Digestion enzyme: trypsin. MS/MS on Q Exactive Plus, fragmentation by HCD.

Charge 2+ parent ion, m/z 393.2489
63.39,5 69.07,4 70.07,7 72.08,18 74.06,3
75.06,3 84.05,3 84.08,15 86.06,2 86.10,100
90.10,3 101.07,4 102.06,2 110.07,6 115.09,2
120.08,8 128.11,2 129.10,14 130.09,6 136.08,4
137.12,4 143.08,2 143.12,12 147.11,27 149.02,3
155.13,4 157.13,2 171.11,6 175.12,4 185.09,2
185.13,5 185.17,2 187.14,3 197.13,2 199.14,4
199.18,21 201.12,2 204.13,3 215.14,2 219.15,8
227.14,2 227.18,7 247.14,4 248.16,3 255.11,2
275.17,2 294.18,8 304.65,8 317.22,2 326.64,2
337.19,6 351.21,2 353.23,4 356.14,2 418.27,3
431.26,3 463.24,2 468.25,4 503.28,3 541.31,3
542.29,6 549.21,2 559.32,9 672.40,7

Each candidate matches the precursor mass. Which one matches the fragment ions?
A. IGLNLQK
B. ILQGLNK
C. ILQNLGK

C, which is ILQNLGK. Matching b and y ions: 4 for A, 5 for B and 7 for C.

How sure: confident, 99%
Peak assignments:
147.11: y1
204.13: y2
317.22: y3
431.26: y4
559.32: y5
672.40: y6
227.18: b2
129.10: y1-H2O
130.09: y1-NH3
542.29: y5-NH3
199.18: a2
143.12: int(LG-CO)
171.11: int(LG)
84.05: Imm-Q-NH3
84.08: Imm-K-NH3
86.10: Imm-L/I
101.07: Imm-Q